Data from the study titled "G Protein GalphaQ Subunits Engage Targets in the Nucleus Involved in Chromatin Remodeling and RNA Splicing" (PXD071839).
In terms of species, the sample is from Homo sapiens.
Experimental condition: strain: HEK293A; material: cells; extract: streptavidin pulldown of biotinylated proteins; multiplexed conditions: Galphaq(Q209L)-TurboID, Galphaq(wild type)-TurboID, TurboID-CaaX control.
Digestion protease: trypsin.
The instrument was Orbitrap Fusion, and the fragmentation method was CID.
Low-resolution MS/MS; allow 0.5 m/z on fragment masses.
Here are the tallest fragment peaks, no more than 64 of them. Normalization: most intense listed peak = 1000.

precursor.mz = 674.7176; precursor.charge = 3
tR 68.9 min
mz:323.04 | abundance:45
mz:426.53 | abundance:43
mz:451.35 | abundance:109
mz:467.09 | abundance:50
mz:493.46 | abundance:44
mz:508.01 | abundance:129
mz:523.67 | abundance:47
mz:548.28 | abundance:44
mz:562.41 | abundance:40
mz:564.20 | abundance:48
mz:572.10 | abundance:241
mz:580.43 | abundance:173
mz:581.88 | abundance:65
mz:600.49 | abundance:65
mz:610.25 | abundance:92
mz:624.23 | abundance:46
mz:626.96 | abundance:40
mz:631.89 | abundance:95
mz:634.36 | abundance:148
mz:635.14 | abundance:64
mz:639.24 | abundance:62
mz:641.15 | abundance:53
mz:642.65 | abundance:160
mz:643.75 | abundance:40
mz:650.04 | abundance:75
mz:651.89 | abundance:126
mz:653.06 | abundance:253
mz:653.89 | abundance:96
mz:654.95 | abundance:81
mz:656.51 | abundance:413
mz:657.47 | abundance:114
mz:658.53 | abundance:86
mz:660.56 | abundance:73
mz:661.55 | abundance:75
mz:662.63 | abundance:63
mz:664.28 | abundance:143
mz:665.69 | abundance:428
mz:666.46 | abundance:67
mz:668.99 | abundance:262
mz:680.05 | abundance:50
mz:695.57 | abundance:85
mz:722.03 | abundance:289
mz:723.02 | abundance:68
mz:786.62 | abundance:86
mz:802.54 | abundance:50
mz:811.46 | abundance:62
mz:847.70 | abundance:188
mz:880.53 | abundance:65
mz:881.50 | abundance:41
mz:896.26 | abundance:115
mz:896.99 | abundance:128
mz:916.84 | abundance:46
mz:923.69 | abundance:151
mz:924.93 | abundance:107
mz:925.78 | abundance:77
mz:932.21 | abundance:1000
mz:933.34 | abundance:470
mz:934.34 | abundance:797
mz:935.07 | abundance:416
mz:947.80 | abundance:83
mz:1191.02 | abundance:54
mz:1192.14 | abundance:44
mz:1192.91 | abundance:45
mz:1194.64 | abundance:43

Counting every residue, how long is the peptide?
9 amino acid residues.

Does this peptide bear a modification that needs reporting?
Yes. The peptide carries the following: a TMTpro tag on the N-terminus, a TMTpro tag on K2 and a TMTpro tag on K9.

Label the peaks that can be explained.
y1 at 451.35; y2 at 580.43; y3 at 695.57; y5 at 880.53; y8(2+) at 802.54; b2(2+) at 426.53; b3(2+) at 508.01; b4(2+) at 572.10; b5(2+) at 600.49; b6(2+) at 664.28; b7(2+) at 722.03; b8(2+) at 786.62; y2-H2O at 562.41; precursor-H2O(3+) at 668.99; y5+i at 881.50

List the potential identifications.
  (+304.21)-NK(+304.21)YQGQDEK(+304.21), 0.99

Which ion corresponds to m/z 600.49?
m/z 600.49 is b5(2+): the first 5 residues (NKYQG), charge 2+.

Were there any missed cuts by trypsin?
The number of missed sites is 1: after K2.

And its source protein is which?
Torsin-1A-interacting protein 1 (TOR1AIP1, Q5JTV8), residues 377 to 385.

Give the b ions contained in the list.
b2, b3, b4, b5, b6, b7 and b8.